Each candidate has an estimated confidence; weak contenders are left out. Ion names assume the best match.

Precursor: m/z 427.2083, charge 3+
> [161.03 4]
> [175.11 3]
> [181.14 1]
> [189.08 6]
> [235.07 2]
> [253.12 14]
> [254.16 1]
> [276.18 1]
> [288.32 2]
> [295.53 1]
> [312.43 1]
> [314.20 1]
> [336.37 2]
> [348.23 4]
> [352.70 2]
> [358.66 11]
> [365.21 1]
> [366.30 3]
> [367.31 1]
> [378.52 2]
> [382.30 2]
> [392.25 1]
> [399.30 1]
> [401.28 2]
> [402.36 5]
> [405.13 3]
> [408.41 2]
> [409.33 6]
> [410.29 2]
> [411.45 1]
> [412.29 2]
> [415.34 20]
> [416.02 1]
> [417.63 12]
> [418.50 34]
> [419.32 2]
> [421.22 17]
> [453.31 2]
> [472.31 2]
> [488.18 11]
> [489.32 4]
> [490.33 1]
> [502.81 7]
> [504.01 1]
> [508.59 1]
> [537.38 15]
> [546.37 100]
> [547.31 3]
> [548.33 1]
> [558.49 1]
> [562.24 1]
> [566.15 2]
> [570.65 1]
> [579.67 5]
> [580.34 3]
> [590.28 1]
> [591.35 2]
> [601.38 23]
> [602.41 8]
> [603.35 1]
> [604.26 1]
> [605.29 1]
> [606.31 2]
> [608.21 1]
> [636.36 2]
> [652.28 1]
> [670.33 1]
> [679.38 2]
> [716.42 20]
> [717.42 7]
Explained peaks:
175.11	y1
288.32	y2
253.12	y4^2
502.81	y8^2
546.37	y9^2
189.08	b2
537.38	y9-H2O^2
358.66	y9-H2O^3
161.03	a2
488.18	b9-H2O^2 or b9-NH3^2
Interpretation: GMSYLHSSEIR
Confidence in the match: firm, 99%
Mods: none
Formula: C54H86N16O18S
Calculated monoisotopic mass: 1278.6027 Da
Mass error: +0.3 ppm
Explained intensity: 42%
Bonds covered: 5 of 10
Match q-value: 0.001
Neutral mass: 1278.603 Da
Order not fixed by the main ion series: G1-M2, Y4-S7, S8-E9

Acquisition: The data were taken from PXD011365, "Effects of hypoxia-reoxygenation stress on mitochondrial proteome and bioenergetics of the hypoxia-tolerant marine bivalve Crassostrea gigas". Source species: Magallana gigas. Experimental condition: material: gill mitochondria; extract: phosphoprotein-enriched mitochondrial proteins. The proteins underwent trypsin digestion. The peptide ions were fragmented by CID. MS2 resolution: low (0.5 m/z tolerance).